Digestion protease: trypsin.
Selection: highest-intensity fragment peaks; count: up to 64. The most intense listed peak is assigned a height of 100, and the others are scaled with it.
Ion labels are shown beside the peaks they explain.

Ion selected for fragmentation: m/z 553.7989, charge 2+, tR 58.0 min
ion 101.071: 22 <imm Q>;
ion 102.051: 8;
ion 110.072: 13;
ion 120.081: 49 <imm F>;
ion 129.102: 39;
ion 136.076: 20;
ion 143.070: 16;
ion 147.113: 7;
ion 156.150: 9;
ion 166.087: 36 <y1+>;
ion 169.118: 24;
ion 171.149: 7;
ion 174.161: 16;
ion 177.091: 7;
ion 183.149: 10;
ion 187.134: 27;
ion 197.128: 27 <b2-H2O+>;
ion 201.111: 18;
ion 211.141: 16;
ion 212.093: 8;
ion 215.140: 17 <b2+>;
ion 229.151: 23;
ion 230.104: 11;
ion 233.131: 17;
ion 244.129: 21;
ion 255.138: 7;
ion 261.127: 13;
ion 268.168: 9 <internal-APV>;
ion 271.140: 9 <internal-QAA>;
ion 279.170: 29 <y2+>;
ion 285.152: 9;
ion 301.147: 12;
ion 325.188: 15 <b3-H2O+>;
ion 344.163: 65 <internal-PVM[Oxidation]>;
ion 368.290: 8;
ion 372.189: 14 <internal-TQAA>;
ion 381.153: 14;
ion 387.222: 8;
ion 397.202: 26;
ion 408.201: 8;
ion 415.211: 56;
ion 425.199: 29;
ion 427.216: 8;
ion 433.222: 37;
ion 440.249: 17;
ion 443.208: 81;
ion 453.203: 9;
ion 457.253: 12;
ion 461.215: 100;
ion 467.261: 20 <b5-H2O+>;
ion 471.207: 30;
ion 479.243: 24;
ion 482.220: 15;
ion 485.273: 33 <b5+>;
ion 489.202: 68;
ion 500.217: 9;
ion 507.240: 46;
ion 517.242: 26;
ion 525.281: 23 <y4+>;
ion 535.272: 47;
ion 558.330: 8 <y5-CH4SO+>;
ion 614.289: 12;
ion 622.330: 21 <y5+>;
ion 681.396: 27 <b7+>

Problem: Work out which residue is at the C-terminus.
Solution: Phenylalanine (F).

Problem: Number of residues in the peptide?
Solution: A total of 10 residues.

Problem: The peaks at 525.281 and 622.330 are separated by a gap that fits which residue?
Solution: Between the peaks lies a gap of 97.049, matching proline (P), for which the residue mass is 97.053.

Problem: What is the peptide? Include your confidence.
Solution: LTQAAPVM[Oxidation]LF 0.98

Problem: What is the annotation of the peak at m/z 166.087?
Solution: m/z 166.087 is assigned as y1+, that is, the last residue (F), charge 1+.

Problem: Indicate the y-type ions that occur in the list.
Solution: y1, y2, y4 and y5.